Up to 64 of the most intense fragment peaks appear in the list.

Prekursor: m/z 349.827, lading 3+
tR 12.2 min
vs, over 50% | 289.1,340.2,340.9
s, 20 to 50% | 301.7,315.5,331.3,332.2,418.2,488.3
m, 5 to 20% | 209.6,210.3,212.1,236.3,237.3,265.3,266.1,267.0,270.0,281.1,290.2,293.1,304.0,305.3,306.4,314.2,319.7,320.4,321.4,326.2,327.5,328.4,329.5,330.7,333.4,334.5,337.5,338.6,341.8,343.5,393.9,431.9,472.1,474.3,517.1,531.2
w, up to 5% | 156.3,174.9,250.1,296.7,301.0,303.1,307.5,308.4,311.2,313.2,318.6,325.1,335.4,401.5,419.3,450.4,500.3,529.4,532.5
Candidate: (+42.01)-HMYGVNER (80%)
Observed mass: 1046.459 Da
Fragment ions: y3 418.2; b5^2 315.5; b4 531.2; y2 304.0; y4 517.1; b2-18 293.1; b3 474.3; y3 iso1 419.3

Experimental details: Material from Bacillus subtilis subsp. subtilis was analysed. Proteins were subjected to digestion with trypsin. Instrument used: LTQ Orbitrap. Fragmentation used: CID. Fragment masses are of low resolution, good to about 0.5 m/z.